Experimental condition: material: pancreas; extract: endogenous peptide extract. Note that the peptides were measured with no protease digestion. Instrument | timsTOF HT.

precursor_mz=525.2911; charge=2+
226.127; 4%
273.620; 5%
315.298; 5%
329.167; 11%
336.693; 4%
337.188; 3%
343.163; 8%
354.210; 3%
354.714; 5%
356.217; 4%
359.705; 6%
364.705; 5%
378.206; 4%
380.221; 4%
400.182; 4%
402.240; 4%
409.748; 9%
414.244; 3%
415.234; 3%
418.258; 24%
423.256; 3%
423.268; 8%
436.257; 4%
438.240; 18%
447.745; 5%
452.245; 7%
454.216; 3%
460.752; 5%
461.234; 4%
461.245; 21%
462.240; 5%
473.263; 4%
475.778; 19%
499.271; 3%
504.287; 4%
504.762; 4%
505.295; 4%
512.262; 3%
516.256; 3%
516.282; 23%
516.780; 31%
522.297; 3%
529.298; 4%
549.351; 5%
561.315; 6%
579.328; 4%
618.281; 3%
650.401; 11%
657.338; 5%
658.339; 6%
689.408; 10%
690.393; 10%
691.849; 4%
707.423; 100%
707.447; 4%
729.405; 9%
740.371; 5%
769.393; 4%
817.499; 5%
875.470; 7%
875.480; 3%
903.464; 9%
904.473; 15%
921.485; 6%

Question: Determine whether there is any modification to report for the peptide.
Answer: Yes, the peptide has acetylation on the N-terminus.

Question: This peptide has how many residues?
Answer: Residue count: 9.

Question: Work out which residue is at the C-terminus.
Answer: Lysine (K).

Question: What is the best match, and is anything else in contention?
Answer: [+42.0106]-GDKGTRVFK
Estimated confidence: 0.99
Also possible: none close

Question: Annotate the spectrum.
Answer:
* 707.42 = y6+
* 516.78 = parent-NH3++
* 418.26 = y7++
* 516.28 = parent-H2O++
* 475.78 = y8++
* 650.40 = y5+
* 329.17 = b6++
* 690.39 = y6-NH3+
* 689.41 = y6-H2O+
* 409.75 = y7-NH3++
* 903.46 = b8+
* 343.16 = b3+
* 452.25 = b8++
* 549.35 = y4+
* 817.50 = y7-H2O+
* 657.34 = b6+
* 400.18 = b4+
* 875.48 = a8+
* 354.21 = y6++
* 414.24 = internal-GTRV

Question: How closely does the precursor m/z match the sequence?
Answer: The mass error is +1.1 ppm, as the calculated m/z is 525.2905.

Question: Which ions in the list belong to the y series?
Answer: y4, y5, y6, y7 and y8.

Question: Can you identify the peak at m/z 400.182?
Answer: That peak, m/z 400.182, is b4+: the first 4 residues (GDKG), charge 1+.

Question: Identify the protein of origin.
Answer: Beta-arrestin-1 (Arrb1, Q8BWG8), residues 2 to 10.